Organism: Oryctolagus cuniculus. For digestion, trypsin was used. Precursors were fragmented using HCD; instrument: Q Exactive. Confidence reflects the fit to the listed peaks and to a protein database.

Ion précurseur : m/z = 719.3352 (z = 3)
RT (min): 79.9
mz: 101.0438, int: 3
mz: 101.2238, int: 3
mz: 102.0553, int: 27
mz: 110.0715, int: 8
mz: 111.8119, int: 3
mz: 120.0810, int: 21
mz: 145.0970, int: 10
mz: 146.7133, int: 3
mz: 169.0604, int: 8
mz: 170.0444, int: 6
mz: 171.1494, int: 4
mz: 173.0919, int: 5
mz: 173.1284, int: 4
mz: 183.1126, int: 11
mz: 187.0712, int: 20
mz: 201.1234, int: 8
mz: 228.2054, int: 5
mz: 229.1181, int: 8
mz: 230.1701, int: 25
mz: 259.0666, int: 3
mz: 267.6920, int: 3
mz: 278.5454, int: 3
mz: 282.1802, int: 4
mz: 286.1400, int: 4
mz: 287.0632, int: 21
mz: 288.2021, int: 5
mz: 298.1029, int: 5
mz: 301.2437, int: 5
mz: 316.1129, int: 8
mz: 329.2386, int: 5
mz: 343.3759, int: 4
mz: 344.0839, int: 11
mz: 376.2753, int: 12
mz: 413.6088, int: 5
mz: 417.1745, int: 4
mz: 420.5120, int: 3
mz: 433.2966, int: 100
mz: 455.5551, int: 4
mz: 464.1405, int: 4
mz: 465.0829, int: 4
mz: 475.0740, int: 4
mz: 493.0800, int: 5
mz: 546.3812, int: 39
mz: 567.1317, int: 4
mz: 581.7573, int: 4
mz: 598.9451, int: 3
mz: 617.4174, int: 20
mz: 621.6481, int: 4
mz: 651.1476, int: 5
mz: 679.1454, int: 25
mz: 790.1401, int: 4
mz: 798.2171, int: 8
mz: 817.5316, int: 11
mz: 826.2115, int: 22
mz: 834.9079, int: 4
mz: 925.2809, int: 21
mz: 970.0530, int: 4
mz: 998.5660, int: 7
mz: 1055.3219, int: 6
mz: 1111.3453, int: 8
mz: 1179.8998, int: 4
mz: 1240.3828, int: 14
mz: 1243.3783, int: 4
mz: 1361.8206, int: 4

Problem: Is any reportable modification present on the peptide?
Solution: Modified: yes (methylthio (MMTS) blocking on C1, methylthio (MMTS) blocking on C4 and a TMT 6/10/11-plex tag on K18).

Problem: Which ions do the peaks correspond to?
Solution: 376.2753 is y(1)+ +K(+229.16), 433.2966 is y(2)+ +G, 546.3812 is y(3)+ +L, 617.4174 is y(4)+ +A, 817.5316 is y(6)+ +VT, 287.0632 is b(2)+ +C(+45.99)H, 344.0839 is b(3)+ +G, 493.0800 is b(4)+ +C(+45.99), 679.1454 is b(6)+ +GE, 826.2115 is b(7)+ +F, 413.6088 is b(7)++, 925.2809 is b(8)+ +V, 1111.3453 is b(10)+ +EG, 1240.3828 is b(11)+ +E, 475.0740 is b(4)-H2O+, 259.0666 is a(2)+, 465.0829 is a(4)+, 651.1476 is a(6)+, 798.2171 is a(7)+, 145.0970 is TA-CO internal, 169.0604 is GE-H2O internal, 173.0919 is TA internal, 173.1284 is VT-CO internal, 183.1126 is VT-H2O internal, 187.0712 is GE internal, 201.1234 is VT internal, 229.1181 is VE internal, 286.1400 is VEG internal, 298.1029 is EGE-H2O internal, 316.1129 is EGE internal, 102.0553 is immonium E, 110.0715 is immonium H, 120.0810 is immonium F, 230.1701 is tag ion

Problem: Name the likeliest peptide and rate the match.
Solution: C(+45.99)HGC(+45.99)GEFVEGEVVTALGK(+229.16) [firm]

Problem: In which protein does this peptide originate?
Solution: Actin binding LIM protein 1 (ABLIM1, G1U0Q0), residues 158 to 175.

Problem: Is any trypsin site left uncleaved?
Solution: No missed cleavages.

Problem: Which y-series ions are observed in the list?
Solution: y1, y2, y3, y4 and y6.

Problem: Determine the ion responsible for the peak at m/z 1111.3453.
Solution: The identity of the m/z 1111.3453 peak is b(10)+: the first 10 residues (CHGCGEFVEG), charge 1+.